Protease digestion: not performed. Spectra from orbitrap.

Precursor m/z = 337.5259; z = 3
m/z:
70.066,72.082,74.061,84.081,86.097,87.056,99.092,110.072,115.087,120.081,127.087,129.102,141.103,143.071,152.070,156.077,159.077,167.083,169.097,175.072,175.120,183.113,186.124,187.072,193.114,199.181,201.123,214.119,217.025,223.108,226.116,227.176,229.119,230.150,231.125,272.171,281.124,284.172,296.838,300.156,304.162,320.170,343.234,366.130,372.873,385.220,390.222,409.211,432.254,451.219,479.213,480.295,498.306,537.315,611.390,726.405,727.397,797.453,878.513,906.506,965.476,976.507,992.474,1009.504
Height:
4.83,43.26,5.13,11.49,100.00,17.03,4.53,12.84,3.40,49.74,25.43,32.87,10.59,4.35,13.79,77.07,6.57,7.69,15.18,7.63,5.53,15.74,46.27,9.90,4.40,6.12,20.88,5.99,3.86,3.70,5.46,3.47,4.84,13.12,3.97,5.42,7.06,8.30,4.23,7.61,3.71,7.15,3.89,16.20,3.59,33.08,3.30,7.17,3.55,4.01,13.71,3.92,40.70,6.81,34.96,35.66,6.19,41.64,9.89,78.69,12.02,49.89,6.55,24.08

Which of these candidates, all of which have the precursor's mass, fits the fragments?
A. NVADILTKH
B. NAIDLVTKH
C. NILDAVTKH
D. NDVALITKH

(A)
b and y ions matched to peaks: 9 for A, 5 for B, 5 for C and 7 for D.

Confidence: high
Peak labels: y1 156.077, y2 284.172, y3 385.220, y3^2 193.114, y4 498.306, y5 611.390, y7 797.453, b2 214.119, b7 727.397, y4-H2O 480.295, y7-H2O^2 390.222, y8-H2O 878.513, a1 87.056, a2 186.124, AD-CO internal 159.077, AD internal 187.072, IL-CO internal 199.181, DI-CO internal 201.123, IL internal 227.176, DI internal 229.119, TK internal 230.150, ADI internal 300.156, LTK internal 343.234, Imm-V 72.082, Imm-T 74.061, Imm-K-NH3 84.081, Imm-L/I 86.097, Imm-H 110.072